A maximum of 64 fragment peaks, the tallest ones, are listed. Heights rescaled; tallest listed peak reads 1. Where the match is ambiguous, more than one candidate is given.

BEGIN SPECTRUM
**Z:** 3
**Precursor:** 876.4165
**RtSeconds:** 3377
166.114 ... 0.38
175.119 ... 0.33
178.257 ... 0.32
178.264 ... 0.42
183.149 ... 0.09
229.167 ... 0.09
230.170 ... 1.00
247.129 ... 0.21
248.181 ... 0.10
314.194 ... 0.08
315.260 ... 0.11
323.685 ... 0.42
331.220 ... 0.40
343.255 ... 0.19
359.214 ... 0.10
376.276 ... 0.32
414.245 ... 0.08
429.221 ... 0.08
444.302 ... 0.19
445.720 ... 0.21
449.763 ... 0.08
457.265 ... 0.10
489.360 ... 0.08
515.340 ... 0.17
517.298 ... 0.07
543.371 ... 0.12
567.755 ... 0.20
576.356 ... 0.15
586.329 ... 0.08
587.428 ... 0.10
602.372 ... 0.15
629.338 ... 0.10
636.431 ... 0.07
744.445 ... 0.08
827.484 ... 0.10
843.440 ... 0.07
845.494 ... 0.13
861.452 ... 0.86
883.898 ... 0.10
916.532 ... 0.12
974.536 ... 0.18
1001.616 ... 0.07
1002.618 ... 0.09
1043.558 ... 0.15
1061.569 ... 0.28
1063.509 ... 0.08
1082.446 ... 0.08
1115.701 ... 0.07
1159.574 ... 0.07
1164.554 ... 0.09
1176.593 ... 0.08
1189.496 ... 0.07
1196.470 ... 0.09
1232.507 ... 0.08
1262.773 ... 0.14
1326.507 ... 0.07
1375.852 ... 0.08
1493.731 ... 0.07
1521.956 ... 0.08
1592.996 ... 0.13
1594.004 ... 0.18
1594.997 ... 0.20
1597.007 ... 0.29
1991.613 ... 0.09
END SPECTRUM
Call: [TMT6plex]-LTASSGDLSMSVDEDEDSLDRR
Chance of being right: 99%
Modifications: a TMT 6/10/11-plex tag on the N-terminus
Elemental formula: C102[13C]4H176N29[15N]O45S
Mass error: +1.7 ppm
Explained intensity: 53%
Backbone bonds with an ion: 12 of 21
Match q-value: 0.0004
Precursor neutral mass: 2626.228 Da
Ions assigned:
y1: 175.119
y2: 331.220
y2²⁺: 166.114
y5²⁺: 323.685
y7²⁺: 445.720
y9²⁺: 567.755
y15²⁺: 883.898
b1: 343.255
b2: 444.302
b3: 515.340
b4: 602.372
b7: 861.452
b8: 974.536
b9: 1061.569
b13: 1493.731
y2-NH3: 314.194
y3-NH3: 429.221
y5-NH3: 629.338
y10-NH3: 1232.507
b7-H2O: 843.440
b9-H2O: 1043.558
a1: 315.260
whole tag: 230.170

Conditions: In terms of species, the sample is from Cricetulus griseus. The digestion used trypsin. Fragment spectra were generated by HCD and measured on Orbitrap Fusion Lumos.